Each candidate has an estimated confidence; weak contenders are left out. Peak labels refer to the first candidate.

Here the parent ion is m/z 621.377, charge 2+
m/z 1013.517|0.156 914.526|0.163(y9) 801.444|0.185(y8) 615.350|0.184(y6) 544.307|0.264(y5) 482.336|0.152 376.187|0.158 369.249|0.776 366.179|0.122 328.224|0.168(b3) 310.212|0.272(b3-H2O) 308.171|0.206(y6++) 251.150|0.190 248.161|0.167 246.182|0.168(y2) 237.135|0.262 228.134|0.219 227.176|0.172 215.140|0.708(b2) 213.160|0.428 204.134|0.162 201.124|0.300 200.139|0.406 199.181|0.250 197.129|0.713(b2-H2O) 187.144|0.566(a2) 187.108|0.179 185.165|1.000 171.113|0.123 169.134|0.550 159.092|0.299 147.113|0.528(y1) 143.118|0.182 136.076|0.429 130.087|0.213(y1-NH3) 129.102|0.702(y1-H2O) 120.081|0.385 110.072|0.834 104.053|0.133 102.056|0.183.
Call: TLILSVAPSNVK, 99%
Theoretical neutral mass: 1240.7391 Da | From protein: PTS system fructose-specific EIIB component (levE, P26380) | Residues whose order the peaks leave open: T1-L2, S5-V6, P8-N10

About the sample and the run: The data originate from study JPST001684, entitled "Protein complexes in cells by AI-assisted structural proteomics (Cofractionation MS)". Origin (species): Bacillus subtilis subsp. subtilis str. 168. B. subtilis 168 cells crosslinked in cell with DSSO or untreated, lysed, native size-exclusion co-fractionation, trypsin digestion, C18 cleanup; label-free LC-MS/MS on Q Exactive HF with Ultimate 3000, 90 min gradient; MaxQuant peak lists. Sample conditions: strain: 168. Cleavage enzyme: trypsin.